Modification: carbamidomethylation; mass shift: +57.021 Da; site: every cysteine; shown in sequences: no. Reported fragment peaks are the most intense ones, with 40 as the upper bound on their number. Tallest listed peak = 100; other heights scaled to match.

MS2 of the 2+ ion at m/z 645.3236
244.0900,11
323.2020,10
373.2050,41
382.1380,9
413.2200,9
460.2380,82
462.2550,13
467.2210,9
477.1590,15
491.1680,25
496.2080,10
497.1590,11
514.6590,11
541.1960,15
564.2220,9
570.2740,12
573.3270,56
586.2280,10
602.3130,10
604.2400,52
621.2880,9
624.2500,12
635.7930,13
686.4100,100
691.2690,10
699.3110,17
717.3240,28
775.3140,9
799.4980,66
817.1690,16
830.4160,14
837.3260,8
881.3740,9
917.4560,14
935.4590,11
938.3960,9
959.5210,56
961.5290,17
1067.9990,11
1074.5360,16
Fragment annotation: 373.2050 y3; 460.2380 y4; 573.3270 y5; 686.4100 y6; 799.4980 y7; 959.5210 y8; 1074.5360 y9; 604.2400 b6; 717.3240 b7; 830.4160 b8; 917.4560 b9; 586.2280 b6-H2O; 699.3110 b7-H2O
Putative peptide: SGADCIIISPEK
Est. probability: 0.99
Other candidates: -
Modifications: only the fixed ones | Elemental formula: C54H92N14O20S | Calculated mass: 1288.6333 Da | Explained intensity: 64% | Bonds covered: 7 of 11 | Measured neutral mass: 1288.633 Da | Order not shown by the fragments: S1-A3, P10-K12

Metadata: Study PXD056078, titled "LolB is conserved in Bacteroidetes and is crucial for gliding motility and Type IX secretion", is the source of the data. Sample organism: Flavobacterium johnsoniae. Protein cleavage by trypsin. The mass spectrometer was timsTOF Pro.